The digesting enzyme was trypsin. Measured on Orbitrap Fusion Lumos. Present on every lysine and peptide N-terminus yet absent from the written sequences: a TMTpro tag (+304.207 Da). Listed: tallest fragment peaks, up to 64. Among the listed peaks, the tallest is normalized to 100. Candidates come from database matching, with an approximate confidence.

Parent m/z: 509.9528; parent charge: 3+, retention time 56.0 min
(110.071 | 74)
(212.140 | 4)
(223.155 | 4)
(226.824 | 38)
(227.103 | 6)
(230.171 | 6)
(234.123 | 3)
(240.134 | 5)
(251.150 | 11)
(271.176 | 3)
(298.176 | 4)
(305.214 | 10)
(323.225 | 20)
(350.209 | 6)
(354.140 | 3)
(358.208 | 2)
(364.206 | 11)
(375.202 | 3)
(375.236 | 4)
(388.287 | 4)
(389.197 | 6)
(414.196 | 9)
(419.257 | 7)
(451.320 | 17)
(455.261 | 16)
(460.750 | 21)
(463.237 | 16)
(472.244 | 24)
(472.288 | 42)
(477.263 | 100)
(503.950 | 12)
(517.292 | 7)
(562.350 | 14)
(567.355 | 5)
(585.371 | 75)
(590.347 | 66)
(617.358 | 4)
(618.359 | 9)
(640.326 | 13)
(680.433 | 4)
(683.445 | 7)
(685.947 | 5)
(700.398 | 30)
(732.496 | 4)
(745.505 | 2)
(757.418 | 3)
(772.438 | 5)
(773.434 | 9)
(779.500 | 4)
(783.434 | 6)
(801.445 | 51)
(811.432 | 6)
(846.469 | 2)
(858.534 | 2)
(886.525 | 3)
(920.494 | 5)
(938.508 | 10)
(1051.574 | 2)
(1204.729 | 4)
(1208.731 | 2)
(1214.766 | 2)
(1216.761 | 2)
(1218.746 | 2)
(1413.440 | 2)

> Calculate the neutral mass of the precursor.
In daltons, 1526.837, from (m/z − 1.00728) × 3.

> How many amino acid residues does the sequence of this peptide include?
The peptide is 11 residues long.

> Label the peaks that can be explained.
{"y3 +SIR": 375.236, "y4 +P": 472.288, "y5 +L": 585.371, "y6 +D": 700.398, "y7 +T": 801.445, "y8 +H": 938.508, "b2 +GD": 477.263, "b3 +L": 590.347, "b4(2+) +H": 364.206, "b6(2+) +TD": 472.244, "y2-NH3": 271.176, "y3-NH3": 358.208, "y4-NH3": 455.261, "y5-H2O": 567.355, "y7-H2O": 783.434, "y8-H2O": 920.494, "y8-H2O(2+)": 460.750, "y9-H2O(2+)": 517.292, "b6-H2O(2+)": 463.237, "a3": 562.350, "p-H2O(3+)": 503.950, "internal LH-CO": 223.155, "internal LH": 251.150, "internal LPS": 298.176, "internal HTD": 354.140, "imm. H": 110.071, "tag ion": 305.214}

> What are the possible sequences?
{"GDLHTDLPSIR": 0.99}

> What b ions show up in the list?
b2, b3, b4 and b6.

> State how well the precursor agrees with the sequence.
Computed m/z 509.9532, giving -0.8 ppm error.

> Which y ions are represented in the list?
y3, y4, y5, y6, y7 and y8.